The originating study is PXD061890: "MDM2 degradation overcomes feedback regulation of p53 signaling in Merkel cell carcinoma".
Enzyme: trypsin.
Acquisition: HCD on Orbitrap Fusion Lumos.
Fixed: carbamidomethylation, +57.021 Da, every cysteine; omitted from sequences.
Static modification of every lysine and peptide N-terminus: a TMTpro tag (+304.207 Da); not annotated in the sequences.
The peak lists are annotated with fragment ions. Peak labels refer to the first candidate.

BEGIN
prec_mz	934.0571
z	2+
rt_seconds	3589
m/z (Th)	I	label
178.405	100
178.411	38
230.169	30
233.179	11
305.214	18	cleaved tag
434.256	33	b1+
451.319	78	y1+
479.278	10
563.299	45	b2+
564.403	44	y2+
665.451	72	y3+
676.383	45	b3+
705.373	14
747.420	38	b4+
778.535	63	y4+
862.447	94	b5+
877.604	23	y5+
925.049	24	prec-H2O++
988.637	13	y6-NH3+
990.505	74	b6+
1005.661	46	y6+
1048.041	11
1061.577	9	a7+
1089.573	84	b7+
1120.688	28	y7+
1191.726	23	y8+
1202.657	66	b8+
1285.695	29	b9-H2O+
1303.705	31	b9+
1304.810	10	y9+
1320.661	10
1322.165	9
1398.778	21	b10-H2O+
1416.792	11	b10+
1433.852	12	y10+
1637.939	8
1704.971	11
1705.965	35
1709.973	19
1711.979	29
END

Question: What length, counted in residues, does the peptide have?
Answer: Number of residues: 11.

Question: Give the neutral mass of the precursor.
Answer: Neutral mass: 1866.100 Da; formula: (m/z − 1.00728) × 2.

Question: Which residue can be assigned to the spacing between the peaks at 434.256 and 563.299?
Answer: The residue matching the gap of 129.043 is glutamate (E), residue mass 129.043.

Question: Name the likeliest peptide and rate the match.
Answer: EELADQVLTLK [confident]

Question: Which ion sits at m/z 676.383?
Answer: m/z 676.383 is due to b3+, that is, the first 3 residues (EEL), charge 1+.

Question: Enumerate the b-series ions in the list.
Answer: b1, b2, b3, b4, b5, b6, b7, b8, b9 and b10.

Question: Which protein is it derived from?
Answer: E3 ubiquitin-protein ligase BRE1A (RNF20, Q5VTR2), residues 782 to 792.

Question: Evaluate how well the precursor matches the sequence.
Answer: Error in ppm: +2.0 (calculated m/z 934.0552).